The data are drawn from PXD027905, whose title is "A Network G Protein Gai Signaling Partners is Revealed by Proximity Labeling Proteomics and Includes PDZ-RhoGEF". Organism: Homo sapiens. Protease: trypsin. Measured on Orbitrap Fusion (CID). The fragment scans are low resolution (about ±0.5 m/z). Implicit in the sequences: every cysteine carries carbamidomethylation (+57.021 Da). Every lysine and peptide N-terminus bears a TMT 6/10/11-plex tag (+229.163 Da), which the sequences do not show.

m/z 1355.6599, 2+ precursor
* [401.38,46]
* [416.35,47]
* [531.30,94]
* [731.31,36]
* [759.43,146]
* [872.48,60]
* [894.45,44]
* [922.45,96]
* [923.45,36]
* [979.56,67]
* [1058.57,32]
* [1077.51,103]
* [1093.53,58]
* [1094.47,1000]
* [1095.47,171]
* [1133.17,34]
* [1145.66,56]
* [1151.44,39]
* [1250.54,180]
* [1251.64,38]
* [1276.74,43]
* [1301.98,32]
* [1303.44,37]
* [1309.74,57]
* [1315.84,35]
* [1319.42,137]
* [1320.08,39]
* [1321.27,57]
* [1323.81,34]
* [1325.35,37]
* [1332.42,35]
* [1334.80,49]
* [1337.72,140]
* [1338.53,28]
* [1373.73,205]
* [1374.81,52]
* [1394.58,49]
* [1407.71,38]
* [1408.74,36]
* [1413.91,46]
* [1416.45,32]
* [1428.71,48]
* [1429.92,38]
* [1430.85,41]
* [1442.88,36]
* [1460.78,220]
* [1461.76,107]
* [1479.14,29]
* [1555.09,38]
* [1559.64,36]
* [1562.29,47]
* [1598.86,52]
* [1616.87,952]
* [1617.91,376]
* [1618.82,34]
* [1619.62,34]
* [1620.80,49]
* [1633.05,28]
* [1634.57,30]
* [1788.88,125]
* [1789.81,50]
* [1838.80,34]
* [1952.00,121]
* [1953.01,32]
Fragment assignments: 401.38 -> y3; 872.48 -> y8; 1058.57 -> y9; 1145.66 -> y10; 1276.74 -> y11; 1373.73 -> y12; 1460.78 -> y13; 1616.87 -> y15; 1788.88 -> y17; 1952.00 -> y18; 416.35 -> b1; 531.30 -> b2; 922.45 -> b5; 979.56 -> b6; 1094.47 -> b7; 1151.44 -> b8; 1250.54 -> b9; 1337.72 -> b10; 1838.80 -> b14; 1442.88 -> y13-H2O; 1598.86 -> y15-H2O; 1077.51 -> b7-NH3; 731.31 -> a4; 894.45 -> a5; 1309.74 -> a10; 759.43 -> b4 or y7; 923.45 -> b5 M+1; 1095.47 -> b7 M+1; 1251.64 -> b9 M+1; 1338.53 -> b10 M+1; 1374.81 -> y12 M+1; 1461.76 -> y13 M+1; 1617.91 -> y15 M+1; 1789.81 -> y17 M+1; 1953.01 -> y18 M+1
Top hit: WDNNYGDGVSPMSWIGSVDILR 99%
PTMs: only the fixed ones | Calculated monoisotopic mass: 2709.3060 Da | Error: -0.3 ppm | Cleavages seen: 14 of 21 | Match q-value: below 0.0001 | Protein: Protein-glutamine gamma-glutamyltransferase 2 (TGM2, P21980) | Location: 241-262 | Observed mass: 2709.305 Da | Order not fixed by the main ion series: I15-D19, I20-R22